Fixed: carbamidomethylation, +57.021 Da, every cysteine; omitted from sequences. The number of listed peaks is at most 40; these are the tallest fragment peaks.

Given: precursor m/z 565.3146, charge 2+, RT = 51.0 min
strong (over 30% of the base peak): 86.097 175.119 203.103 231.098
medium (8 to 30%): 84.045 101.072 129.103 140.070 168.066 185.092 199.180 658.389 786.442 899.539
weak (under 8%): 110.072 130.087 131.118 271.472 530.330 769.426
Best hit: TELQQELIR - almost certain, 99%
Formula: C48H84N14O17; Error: +0.7 ppm; Explained intensity: 81%; Bond coverage: 5 of 8; Observed mass: 1128.615 Da; Order taken from the database: T1-E2, E6-I8
Fragment annotation: imm. E-18 at 84.045, imm. L/I at 86.097, imm. Q at 101.072, y1 at 175.119, a2 at 203.103, b2 at 231.098, y4 at 530.330, y5 at 658.389, y6-17 at 769.426, y6 at 786.442, y7 at 899.539

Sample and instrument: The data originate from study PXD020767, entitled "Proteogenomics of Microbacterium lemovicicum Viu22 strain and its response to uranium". The origin of the sample is Microbacterium sp. LEw-1055. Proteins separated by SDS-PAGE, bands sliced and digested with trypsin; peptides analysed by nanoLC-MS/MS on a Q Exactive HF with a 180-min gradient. Recorded for this sample: strain: Viu22. Protease for the digest: trypsin. Mass spectrometer used: Q Exactive HF.